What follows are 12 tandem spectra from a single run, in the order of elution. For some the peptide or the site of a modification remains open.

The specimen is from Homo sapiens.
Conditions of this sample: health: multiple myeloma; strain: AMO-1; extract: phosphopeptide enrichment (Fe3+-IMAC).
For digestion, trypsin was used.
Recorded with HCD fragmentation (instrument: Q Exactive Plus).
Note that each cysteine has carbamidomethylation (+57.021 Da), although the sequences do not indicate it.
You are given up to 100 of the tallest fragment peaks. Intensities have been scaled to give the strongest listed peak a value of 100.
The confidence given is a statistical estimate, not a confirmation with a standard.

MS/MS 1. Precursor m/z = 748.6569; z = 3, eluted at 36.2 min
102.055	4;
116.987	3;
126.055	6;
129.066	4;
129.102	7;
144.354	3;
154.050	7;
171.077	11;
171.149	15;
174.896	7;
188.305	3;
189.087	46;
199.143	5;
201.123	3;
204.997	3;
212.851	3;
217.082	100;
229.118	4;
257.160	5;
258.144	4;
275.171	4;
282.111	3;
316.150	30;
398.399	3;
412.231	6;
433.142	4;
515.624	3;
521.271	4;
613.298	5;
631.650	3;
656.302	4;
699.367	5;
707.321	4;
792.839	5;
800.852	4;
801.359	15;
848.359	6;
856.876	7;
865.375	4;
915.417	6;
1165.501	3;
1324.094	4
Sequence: SEVVESTTES[+79.9663]QDKENSHQK via the M+2 peak
Conf.: likely
Close rivals: SEVVES[+79.9663]TTESQDKENSHQK via the M+2 peak (long shot); SEVVESTTESQDKENS[+79.9663]HQK via the M+2 peak (long shot)
Assignments (best match): y2+ (275.171) | y3+ (412.231) | b2+ (217.082) | b3+ (316.150) | y1-H2O+ (129.102) | y2-H2O+ (257.160) | y2-NH3+ (258.144) | y11-H3PO4++ (656.302) | a2+ (189.087) | internal VV-CO (171.149) | internal VV (199.143) | internal EV-CO (201.123) | internal EV (229.118) | imm E (102.055)

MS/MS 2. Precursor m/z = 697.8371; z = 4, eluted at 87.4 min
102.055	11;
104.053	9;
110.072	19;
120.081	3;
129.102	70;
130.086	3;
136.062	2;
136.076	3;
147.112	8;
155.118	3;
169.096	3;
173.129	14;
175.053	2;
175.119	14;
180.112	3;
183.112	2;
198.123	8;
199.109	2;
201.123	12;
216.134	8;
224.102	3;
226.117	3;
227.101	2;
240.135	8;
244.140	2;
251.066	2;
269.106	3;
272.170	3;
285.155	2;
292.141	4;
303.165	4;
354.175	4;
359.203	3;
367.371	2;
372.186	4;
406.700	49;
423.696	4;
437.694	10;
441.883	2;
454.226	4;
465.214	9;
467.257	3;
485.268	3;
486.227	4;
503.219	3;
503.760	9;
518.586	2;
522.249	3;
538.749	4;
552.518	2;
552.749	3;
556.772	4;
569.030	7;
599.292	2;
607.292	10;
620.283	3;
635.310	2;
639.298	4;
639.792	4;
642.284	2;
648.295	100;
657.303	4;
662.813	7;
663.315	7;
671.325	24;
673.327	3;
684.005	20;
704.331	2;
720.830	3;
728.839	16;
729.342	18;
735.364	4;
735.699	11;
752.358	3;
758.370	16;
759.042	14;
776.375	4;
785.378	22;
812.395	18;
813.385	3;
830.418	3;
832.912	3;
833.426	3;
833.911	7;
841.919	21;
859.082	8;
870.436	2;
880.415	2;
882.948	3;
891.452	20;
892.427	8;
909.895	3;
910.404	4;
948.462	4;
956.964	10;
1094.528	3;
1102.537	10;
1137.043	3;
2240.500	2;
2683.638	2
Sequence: ISSKS[+79.9663]PGHMVILDQTKGDHCRPSR via the M+2 peak
Conf.: very likely
Close rivals: ISS[+79.9663]KSPGHMVILDQTKGDHCRPSR via the M+2 peak (long shot)
Assignments (best match): y1+ (175.119) | y3+ (359.203) | y6+ (812.395) | y6++ (406.700) | y9++ (556.772) | y10++ (607.292) | y11++ (671.325) | y12++ (728.839) | y12+++ (486.227) | y13++ (785.378) | y14++ (841.919) | y15++ (891.452) | y16++ (956.964) | y17+++ (684.005) | y19++ (1102.537) | y19+++ (735.364) | b2+ (201.123) | b8++ (437.694) | b9++ (503.219) | b10++ (552.749) | y2-H2O+ (244.140) | y7-NH3+ (910.404) | y9-H2O+ (1094.528) | y11-NH3++ (662.813) | y13-H2O++ (776.375) | y14-H2O++ (832.912) | y15-NH3++ (882.948) | y16-NH3++ (948.462) | y20-H3PO4++ (1137.043) | b2-H2O+ (183.112) | b5-H3PO4+ (485.268) | b9-H3PO4++ (454.226) | b10-H3PO4++ (503.760) | a2+ (173.129) | internal SK-H2O (198.123) | internal SK (216.134) | internal HM (269.106) | internal SSK-H2O (285.155) | internal PGH (292.141) | internal SSK (303.165) | internal PGHMV (522.249) | imm M (104.053) | imm H (110.072) | y11-NH3++ iso1 (663.315) | y12++ iso1 (729.342) | y19+++ iso1 (735.699)

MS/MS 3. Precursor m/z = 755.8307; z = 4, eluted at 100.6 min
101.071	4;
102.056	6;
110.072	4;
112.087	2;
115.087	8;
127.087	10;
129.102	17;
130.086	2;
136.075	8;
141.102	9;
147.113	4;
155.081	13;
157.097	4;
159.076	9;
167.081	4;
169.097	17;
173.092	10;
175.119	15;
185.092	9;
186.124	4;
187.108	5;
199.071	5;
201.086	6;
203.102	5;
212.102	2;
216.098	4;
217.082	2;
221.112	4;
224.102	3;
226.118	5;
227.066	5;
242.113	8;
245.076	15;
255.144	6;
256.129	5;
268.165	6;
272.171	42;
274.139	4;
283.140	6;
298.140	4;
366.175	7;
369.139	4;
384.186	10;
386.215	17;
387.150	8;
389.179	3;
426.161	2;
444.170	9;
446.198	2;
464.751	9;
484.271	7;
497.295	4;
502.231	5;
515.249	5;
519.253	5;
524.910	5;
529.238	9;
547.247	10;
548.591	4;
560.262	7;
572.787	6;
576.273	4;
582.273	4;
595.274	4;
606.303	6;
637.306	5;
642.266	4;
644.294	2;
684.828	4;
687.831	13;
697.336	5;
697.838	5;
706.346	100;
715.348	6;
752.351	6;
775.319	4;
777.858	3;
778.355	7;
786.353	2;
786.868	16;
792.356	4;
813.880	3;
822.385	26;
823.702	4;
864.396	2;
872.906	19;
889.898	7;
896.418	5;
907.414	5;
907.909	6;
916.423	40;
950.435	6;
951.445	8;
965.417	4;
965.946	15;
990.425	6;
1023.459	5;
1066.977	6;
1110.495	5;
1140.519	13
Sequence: TGGPAYGPSSDVSTAS[+79.9663]ETESEKREEPNR via the M+2 peak
Conf.: near certain
Close rivals: none in contention
Assignments: y1+ (175.119) | y3+ (386.215) | y4+ (515.249) | y5+ (644.294) | y7++ (464.751) | y9++ (572.787) | y10++ (637.306) | y11++ (687.831) | y12++ (752.351) | y16++ (965.417) | b2+ (159.076) | b3+ (216.098) | b5+ (384.186) | b6+ (547.247) | b11+ (990.425) | y13-H3PO4++ (786.868) | y14-H3PO4++ (822.385) | y15-H3PO4++ (872.906) | y16-H3PO4++ (916.423) | y17-H3PO4++ (965.946) | y18-H3PO4++ (1023.459) | y19-H3PO4++ (1066.977) | y20-H3PO4++ (1110.495) | b5-H2O+ (366.175) | b6-H2O+ (529.238) | a6+ (519.253) | internal GGP (212.102) | internal GPS-H2O (224.102) | internal GPA (226.118) | internal GPS (242.113) | internal GGPA (283.140) | internal PSSD (387.150) | internal GPAY (389.179) | imm E (102.056) | imm R-NH3 (112.087) | imm Y (136.075)

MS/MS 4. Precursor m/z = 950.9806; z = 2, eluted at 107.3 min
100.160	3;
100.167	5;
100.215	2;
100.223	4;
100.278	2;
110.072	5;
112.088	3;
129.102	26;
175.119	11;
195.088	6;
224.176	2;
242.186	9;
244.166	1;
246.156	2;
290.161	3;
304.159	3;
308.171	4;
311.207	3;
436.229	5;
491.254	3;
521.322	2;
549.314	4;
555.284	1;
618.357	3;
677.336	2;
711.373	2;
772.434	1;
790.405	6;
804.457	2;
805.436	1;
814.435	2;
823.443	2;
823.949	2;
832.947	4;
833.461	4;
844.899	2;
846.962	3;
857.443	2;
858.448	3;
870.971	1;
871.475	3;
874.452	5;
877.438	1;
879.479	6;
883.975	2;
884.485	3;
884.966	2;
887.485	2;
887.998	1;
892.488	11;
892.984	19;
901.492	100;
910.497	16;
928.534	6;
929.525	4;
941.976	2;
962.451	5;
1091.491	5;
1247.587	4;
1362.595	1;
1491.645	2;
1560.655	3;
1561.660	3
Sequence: HGLQLGAQS[+79.9663]PGRGTTLAR via the M+1 peak
Conf.: near certain
Close rivals: none in contention
Assignments: y1+ (175.119) | y2+ (246.156) | y6+ (618.357) | y9+ (928.534) | b2+ (195.088) | b3+ (308.171) | b4+ (436.229) | b5+ (549.314) | b8+ (805.436) | y16-H3PO4++ (804.457) | b3-H2O+ (290.161) | b9-H3PO4+ (874.452) | b17-H3PO4++ (814.435) | a5+ (521.322) | precursor-H3PO4++ (901.492) | precursor-NH3++ (941.976) | imm H (110.072) | imm R-NH3 (112.088)

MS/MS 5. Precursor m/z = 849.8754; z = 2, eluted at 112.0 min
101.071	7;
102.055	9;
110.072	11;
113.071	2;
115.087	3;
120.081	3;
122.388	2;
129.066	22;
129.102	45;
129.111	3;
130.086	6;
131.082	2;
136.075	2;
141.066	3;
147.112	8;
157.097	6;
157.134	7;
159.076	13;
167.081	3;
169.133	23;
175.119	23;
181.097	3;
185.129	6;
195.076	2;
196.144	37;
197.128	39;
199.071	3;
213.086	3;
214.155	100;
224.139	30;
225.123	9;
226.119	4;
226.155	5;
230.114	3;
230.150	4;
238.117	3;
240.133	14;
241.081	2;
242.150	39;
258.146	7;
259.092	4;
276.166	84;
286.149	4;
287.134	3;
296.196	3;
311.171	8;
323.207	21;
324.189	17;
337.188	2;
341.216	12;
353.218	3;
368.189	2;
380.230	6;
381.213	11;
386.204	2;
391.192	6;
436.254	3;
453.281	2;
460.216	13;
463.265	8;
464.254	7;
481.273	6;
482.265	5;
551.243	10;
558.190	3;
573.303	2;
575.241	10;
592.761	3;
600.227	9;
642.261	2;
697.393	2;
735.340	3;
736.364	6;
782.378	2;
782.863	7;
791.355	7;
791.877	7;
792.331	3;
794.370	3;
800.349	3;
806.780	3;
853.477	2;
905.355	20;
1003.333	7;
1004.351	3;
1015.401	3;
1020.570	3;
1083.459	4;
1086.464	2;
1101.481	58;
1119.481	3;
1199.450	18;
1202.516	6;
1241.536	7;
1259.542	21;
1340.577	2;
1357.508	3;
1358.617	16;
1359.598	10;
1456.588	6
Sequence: QIVGTPVNSEDS[+79.9663]DTR via the M+1 peak
Conf.: near certain
Close rivals: none in contention
Assignments: y1+ (175.119) | y2+ (276.166) | y3+ (391.192) | y4+ (558.190) | y8+ (1003.333) | y10+ (1199.450) | y10++ (600.227) | y12+ (1357.508) | y13+ (1456.588) | b2+ (242.150) | b3+ (341.216) | y4-H3PO4+ (460.216) | y5-H3PO4+ (575.241) | y8-H3PO4+ (905.355) | y10-H3PO4+ (1101.481) | y10-H3PO4++ (551.243) | y11-H3PO4+ (1202.516) | y12-H3PO4+ (1259.542) | y13-H3PO4+ (1358.617) | b2-H2O+ (224.139) | b2-NH3+ (225.123) | b3-H2O+ (323.207) | b3-NH3+ (324.189) | b4-H2O+ (380.230) | b4-NH3+ (381.213) | b5-H2O+ (481.273) | b5-NH3+ (482.265) | a1+ (101.071) | a2+ (214.155) | internal VG-CO (129.102) | internal GT-CO (131.082) | internal GT-H2O (141.066) | internal VG (157.097) | internal GT (159.076) | internal PV-CO (169.133) | internal PV (197.128) | internal VGT-H2O (240.133) | internal VGT (258.146) | internal PVN (311.171) | imm E (102.055) | imm R (129.111)

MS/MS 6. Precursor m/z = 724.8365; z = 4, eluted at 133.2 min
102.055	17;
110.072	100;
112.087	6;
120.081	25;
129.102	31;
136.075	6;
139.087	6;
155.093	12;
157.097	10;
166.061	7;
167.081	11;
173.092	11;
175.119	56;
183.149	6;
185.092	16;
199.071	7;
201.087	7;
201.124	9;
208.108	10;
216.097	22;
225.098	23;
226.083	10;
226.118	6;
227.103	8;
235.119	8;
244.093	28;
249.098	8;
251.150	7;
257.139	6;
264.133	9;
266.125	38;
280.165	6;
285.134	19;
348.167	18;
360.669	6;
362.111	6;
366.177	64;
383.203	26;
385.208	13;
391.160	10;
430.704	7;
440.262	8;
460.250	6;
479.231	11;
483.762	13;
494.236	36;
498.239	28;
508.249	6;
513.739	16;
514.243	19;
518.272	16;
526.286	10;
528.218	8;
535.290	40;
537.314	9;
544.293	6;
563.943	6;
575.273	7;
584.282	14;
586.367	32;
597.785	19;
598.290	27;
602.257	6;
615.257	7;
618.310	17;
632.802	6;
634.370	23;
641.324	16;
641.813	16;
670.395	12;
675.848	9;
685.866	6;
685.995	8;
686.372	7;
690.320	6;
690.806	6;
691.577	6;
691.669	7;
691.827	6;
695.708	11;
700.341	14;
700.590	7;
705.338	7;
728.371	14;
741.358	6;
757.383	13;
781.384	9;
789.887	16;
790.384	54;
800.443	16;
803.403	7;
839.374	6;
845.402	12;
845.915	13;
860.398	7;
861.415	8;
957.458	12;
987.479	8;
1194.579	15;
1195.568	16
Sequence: NEFHSPIGLTRPS[+79.9663]PDERES[+79.9663]PSVKR via the M+1 peak
Conf.: toss-up
Close rivals: NEFHS[+79.9663]PIGLTRPSPDERES[+79.9663]PSVKR via the M+1 peak (long shot); NEFHSPIGLT[+79.9663]RPSPDERES[+79.9663]PSVKR via the M+1 peak (long shot)
Assignments (best match): y1+ (175.119) | y5+ (586.367) | y9++ (584.282) | y11++ (690.320) | b2+ (244.093) | b3+ (391.160) | b4+ (528.218) | b5+ (615.257) | y9-H3PO4++ (535.290) | y9-H2O++ (575.273) | y11-H3PO4++ (641.324) | b2-H2O+ (226.083) | b11-NH3++ (618.310) | a2+ (216.097) | internal PS[+79.9663]P (362.111) | imm E (102.055) | imm H (110.072) | imm R-NH3 (112.087) | imm F (120.081)

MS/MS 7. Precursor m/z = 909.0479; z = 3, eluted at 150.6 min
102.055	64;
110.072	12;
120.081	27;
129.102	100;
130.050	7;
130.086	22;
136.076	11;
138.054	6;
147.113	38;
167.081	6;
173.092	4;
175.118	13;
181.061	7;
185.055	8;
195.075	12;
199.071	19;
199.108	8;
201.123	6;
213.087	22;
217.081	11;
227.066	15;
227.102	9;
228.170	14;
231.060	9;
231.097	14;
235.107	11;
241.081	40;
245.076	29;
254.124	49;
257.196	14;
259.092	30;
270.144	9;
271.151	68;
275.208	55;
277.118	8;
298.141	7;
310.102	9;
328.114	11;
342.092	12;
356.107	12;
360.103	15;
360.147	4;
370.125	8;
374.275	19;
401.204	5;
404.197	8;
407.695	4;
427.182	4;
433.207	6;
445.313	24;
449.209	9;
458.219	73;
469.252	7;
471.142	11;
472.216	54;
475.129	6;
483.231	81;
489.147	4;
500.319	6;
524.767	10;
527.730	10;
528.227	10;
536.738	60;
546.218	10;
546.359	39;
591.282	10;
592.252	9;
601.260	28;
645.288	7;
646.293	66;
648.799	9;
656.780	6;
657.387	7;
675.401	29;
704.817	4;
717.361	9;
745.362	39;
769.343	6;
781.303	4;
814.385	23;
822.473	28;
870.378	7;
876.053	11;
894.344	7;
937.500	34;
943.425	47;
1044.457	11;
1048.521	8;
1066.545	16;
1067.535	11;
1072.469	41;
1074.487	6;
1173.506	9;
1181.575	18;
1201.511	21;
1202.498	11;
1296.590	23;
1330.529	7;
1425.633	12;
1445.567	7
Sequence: NRPDYVS[+79.9663]EEEEDDEDFETAVKK via the M+1 peak
Conf.: near certain
Close rivals: none in contention
Assignments: y1+ (147.113) | y2+ (275.208) | y3+ (374.275) | y4+ (445.313) | y5+ (546.359) | y6+ (675.401) | y7+ (822.473) | y8+ (937.500) | y8++ (469.252) | y9+ (1066.545) | y10+ (1181.575) | y10++ (591.282) | y11+ (1296.590) | y11++ (648.799) | y12+ (1425.633) | b2+ (271.151) | b4+ (483.231) | b5+ (646.293) | b6+ (745.362) | y1-H2O+ (129.102) | y1-NH3+ (130.086) | y2-H2O+ (257.196) | y6-H2O+ (657.387) | y9-H2O+ (1048.521) | y9-H2O++ (524.767) | b2-NH3+ (254.124) | b7-H3PO4+ (814.385) | b7-H2O+ (894.344) | b7-H3PO4++ (407.695) | b8-H3PO4+ (943.425) | b8-H3PO4++ (472.216) | b9-H3PO4+ (1072.469) | b9-H3PO4++ (536.738) | b10-H3PO4+ (1201.511) | b10-H3PO4++ (601.260) | b12-H3PO4+ (1445.567) | a6+ (717.361) | precursor-H3PO4+++ (876.053) | internal TA (173.092) | internal PD (213.087) | internal ED-CO (217.081) | internal ED-H2O (227.066) | internal VK (228.170) | internal DD (231.060) | internal ET (231.097) | internal EE-H2O (241.081) | internal ED (245.076) | internal EE (259.092) | internal FE (277.118) | internal EDD-H2O (342.092) | internal EDD (360.103) | internal ETAV (401.204) | internal DDED (475.129) | internal EEDD (489.147) | imm E (102.055) | imm F (120.081) | imm Y (136.076)

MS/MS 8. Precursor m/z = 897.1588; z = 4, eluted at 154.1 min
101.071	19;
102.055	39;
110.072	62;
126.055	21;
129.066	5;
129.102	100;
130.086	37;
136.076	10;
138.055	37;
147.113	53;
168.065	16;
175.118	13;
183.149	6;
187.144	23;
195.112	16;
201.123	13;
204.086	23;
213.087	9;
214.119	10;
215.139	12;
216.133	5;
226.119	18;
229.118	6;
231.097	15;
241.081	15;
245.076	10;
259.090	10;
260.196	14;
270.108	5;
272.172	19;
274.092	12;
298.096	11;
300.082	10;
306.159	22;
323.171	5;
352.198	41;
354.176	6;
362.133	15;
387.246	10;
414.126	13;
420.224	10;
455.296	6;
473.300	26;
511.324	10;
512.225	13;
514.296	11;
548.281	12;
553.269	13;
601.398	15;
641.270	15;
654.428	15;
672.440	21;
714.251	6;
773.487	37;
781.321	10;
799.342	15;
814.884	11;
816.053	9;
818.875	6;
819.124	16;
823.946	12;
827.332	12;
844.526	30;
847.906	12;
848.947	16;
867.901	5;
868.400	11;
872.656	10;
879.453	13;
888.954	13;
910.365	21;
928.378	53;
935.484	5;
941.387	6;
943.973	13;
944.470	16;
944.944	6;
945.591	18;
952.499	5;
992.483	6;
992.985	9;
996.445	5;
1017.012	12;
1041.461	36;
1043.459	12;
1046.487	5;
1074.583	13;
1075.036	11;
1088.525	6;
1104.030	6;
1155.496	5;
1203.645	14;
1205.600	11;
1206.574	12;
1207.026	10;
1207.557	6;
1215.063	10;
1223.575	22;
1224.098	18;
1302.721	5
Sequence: TLHCEGTEINS[+79.9663]DDEQESKEVEETATAKNVLK via the M+1 peak
Conf.: very likely
Close rivals: TLHCEGTEINSDDEQES[+79.9663]KEVEETATAKNVLK via the M+1 peak (long shot)
Assignments (best match): y1+ (147.113) | y2+ (260.196) | y4+ (473.300) | y5+ (601.398) | y6+ (672.440) | y7+ (773.487) | y7++ (387.246) | y8+ (844.526) | y11+ (1203.645) | y12+ (1302.721) | y15++ (823.946) | y17++ (952.499) | y18++ (1017.012) | b2+ (215.139) | b3+ (352.198) | b4+ (512.225) | b5+ (641.270) | b7+ (799.342) | b8+ (928.378) | b9+ (1041.461) | b10+ (1155.496) | y1-H2O+ (129.102) | y1-NH3+ (130.086) | y4-H2O+ (455.296) | y16-H2O++ (879.453) | y17-NH3++ (943.973) | y22-H3PO4++ (1223.575) | b7-H2O+ (781.321) | b8-H2O+ (910.365) | a2+ (187.144) | internal EV-CO (201.123) | internal TE-H2O (213.087) | internal NV (214.119) | internal SK (216.133) | internal EV (229.118) | internal TE (231.097) | internal EE-H2O (241.081) | internal DE (245.076) | internal EE (259.090) | internal HC (298.096) | imm Q (101.071) | imm E (102.055) | imm H (110.072) | y17-NH3++ iso1 (944.470)

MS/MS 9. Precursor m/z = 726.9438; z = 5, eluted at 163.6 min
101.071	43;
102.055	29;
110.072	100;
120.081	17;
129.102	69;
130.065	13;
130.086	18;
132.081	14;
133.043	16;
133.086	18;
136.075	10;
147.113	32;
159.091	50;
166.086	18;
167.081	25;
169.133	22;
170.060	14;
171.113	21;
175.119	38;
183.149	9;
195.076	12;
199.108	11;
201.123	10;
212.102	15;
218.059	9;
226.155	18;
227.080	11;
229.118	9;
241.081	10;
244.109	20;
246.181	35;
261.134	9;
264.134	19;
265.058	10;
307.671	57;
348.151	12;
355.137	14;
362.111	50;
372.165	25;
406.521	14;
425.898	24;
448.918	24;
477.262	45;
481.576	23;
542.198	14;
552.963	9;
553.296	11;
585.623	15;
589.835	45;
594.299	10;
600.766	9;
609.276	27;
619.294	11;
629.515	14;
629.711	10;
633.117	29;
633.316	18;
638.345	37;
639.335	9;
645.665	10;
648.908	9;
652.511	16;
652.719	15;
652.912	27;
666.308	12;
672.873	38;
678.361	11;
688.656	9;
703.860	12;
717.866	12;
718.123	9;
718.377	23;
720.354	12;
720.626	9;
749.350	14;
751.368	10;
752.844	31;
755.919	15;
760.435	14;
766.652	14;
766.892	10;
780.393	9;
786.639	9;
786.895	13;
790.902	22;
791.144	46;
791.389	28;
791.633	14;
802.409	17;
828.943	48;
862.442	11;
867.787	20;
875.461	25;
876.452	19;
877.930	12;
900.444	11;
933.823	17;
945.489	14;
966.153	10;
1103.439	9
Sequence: WGQPPS[+79.9663]PTPVPRPPDADPNTPS[+79.9663]PKPLEGRPER via the M+1 peak
Conf.: toss-up
Close rivals: WGQPPSPT[+79.9663]PVPRPPDADPNTPS[+79.9663]PKPLEGRPER via the M+1 peak (long shot)
Assignments (best match): y1+ (175.119) | y5++ (307.671) | y8++ (477.262) | y10++ (589.835) | y12+++ (481.576) | y15++ (877.930) | y15+++ (585.623) | y24+++ (900.444) | y29^5 (652.511) | b2+ (244.109) | b3+ (372.165) | y12-H3PO4++ (672.873) | y15-H3PO4++ (828.943) | b3-NH3+ (355.137) | internal PPS[+79.9663] (362.111) | imm Q (101.071) | imm E (102.055) | imm W (159.091)

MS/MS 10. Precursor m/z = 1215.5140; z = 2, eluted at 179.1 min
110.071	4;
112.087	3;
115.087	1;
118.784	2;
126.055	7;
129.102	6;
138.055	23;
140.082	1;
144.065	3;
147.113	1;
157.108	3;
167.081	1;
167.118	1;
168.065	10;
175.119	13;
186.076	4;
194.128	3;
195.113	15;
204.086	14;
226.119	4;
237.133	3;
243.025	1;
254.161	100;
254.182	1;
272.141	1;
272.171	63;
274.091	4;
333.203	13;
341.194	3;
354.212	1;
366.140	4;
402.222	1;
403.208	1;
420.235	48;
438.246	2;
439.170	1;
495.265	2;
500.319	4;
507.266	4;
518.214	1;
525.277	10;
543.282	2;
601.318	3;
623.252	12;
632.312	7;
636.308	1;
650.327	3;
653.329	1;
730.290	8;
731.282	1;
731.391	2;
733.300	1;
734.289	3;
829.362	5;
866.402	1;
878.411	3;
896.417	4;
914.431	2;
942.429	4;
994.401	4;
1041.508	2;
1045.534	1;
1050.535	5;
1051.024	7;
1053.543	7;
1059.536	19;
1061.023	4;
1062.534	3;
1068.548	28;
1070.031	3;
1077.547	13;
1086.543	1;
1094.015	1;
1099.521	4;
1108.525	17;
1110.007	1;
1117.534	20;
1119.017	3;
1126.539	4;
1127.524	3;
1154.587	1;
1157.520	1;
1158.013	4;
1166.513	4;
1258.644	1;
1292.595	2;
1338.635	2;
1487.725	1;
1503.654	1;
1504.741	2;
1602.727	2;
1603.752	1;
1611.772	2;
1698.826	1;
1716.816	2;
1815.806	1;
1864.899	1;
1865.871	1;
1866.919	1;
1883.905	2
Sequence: RPPS[+79.9663]PDVIVLS[+79.9663]DNEQPSS[+79.9663]PR
Conf.: very likely
Close rivals: none in contention
Assignments: y1+ (175.119) | y2+ (272.171) | y3+ (439.170) | y5+ (623.252) | y8+ (994.401) | b2+ (254.161) | b4+ (518.214) | b6+ (730.290) | b7+ (829.362) | b8+ (942.429) | b9+ (1041.508) | b10+ (1154.587) | y1-H2O+ (157.108) | y3-H3PO4+ (341.194) | y5-H3PO4+ (525.277) | y6-H3PO4+ (653.329) | y6-H2O+ (733.300) | y6-NH3+ (734.289) | y8-H3PO4+ (896.417) | y14-H3PO4+ (1602.727) | b2-NH3+ (237.133) | b3-H2O+ (333.203) | b4-H3PO4+ (420.235) | b6-H3PO4+ (632.312) | b7-H3PO4+ (731.391) | b12-H3PO4+ (1338.635) | precursor-H3PO4++ (1166.513) | internal PP-CO (167.118) | internal PP (195.113) | internal QP (226.119) | imm R-NH3 (112.087)

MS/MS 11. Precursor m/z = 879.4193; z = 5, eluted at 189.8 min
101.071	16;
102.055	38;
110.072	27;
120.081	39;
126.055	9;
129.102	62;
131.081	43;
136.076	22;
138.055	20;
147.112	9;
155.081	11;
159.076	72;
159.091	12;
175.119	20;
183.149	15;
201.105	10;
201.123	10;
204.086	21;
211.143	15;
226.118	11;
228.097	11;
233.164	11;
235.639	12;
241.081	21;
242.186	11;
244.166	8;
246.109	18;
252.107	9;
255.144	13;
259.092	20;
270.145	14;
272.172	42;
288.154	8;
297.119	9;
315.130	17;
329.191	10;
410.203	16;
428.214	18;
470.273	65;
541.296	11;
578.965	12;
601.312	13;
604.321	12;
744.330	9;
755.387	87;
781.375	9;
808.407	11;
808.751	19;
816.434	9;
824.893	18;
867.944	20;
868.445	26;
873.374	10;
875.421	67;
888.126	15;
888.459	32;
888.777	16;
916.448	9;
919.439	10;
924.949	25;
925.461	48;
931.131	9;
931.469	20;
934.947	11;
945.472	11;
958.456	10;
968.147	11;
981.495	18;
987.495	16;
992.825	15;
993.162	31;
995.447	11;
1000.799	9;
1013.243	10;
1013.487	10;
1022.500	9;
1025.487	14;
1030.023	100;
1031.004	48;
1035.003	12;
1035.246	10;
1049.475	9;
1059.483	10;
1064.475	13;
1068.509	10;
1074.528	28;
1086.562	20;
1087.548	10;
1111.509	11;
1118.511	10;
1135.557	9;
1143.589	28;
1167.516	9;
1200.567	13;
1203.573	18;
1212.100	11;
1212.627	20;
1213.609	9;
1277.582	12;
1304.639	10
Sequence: TGSSLLKEEEEDGQEGS[+79.9663]IHNLPLVTSQRPFYDGPMPTPR via the M+1 peak
Conf.: very likely
Close rivals: none in contention
Assignments: y1+ (175.119) | y2+ (272.172) | y4+ (470.273) | y4++ (235.639) | y5+ (601.312) | y7+ (755.387) | y11+ (1277.582) | y13++ (781.375) | y14++ (824.893) | y15++ (875.421) | y16++ (924.949) | y17++ (981.495) | y18++ (1030.023) | y19++ (1086.562) | y20++ (1143.589) | y21++ (1212.100) | y21+++ (808.407) | y27+++ (1025.487) | b2+ (159.076) | b3+ (246.109) | b8+ (816.434) | b10+ (1074.528) | b11+ (1203.573) | b21++ (1167.516) | y2-NH3+ (255.144) | y16-NH3++ (916.448) | b3-H2O+ (228.097) | b4-H2O+ (315.130) | b5-H2O+ (428.214) | b6-H2O+ (541.296) | b21-H3PO4++ (1118.511) | a2+ (131.081) | internal GP (155.081) | internal LP-CO (183.149) | internal SL (201.123) | internal LP (211.143) | internal EE-H2O (241.081) | internal LK (242.186) | internal HN (252.107) | internal EE (259.092) | internal SSL-H2O (270.145) | internal SSL (288.154) | imm Q (101.071) | imm E (102.055) | imm H (110.072) | imm F (120.081) | imm Y (136.076)

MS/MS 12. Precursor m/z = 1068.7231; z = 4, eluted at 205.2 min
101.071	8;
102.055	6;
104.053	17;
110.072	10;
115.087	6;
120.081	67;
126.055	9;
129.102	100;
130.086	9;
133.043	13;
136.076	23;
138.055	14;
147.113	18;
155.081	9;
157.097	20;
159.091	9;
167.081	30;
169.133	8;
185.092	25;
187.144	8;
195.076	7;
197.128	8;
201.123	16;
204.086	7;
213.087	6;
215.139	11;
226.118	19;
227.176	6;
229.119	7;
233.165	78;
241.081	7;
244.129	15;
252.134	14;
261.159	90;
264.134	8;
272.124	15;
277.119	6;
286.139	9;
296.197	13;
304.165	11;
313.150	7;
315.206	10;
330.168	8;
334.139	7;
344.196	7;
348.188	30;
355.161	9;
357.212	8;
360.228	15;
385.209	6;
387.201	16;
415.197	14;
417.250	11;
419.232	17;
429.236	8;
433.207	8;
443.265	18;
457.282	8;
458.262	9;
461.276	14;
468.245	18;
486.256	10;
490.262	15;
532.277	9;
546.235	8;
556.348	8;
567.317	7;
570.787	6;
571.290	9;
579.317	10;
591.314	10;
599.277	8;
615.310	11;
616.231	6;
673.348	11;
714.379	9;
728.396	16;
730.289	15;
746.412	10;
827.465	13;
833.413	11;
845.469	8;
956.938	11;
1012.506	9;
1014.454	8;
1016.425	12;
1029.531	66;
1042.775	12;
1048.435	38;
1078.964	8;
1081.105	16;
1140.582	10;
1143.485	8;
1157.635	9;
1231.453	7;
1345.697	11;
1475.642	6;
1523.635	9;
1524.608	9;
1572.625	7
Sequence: FIVTLDGVPSPPGYMS[+79.9663]DQEEDMCFEGMKPVNQTAASNK via the M+2 peak
Conf.: toss-up
Close rivals: FIVTLDGVPS[+79.9663]PPGYMSDQEEDMCFEGMKPVNQTAASNK via the M+2 peak (long shot); FIVTLDGVPSPPGY[+79.9663]MSDQEEDMCFEGMKPVNQTAASNK via the M+2 peak (long shot)
Assignments (best match): y1+ (147.113) | y3+ (348.188) | y5+ (490.262) | y6+ (591.314) | y8+ (833.413) | y10+ (1029.531) | y11+ (1157.635) | y11++ (579.317) | y13+ (1345.697) | y13++ (673.348) | y17++ (956.938) | y18++ (1014.454) | y19++ (1078.964) | y20++ (1143.485) | y27++ (1572.625) | y28+++ (1081.105) | b2+ (261.159) | b3+ (360.228) | b4+ (461.276) | b7+ (746.412) | b8+ (845.469) | y1-H2O+ (129.102) | y1-NH3+ (130.086) | y2-NH3+ (244.129) | y10-NH3+ (1012.506) | y27-H3PO4++ (1523.635) | b4-H2O+ (443.265) | b5-H2O+ (556.348) | b7-H2O+ (728.396) | b8-H2O+ (827.465) | a2+ (233.165) | internal PG (155.081) | internal GV (157.097) | internal PS-H2O (167.081) | internal VP-CO (169.133) | internal PS (185.092) | internal TL-CO (187.144) | internal VP (197.128) | internal VT (201.123) | internal TL (215.139) | internal LD (229.119) | internal PPG (252.134) | internal DGV (272.124) | internal FE (277.119) | internal LDG (286.139) | internal TLD (330.168) | internal FEG (334.139) | internal LDGV (385.209) | internal PPGY (415.197) | internal VTLD (429.236) | internal PPGYM (546.235) | imm Q (101.071) | imm E (102.055) | imm M (104.053) | imm F (120.081) | imm C(cam) (133.043) | imm Y (136.076)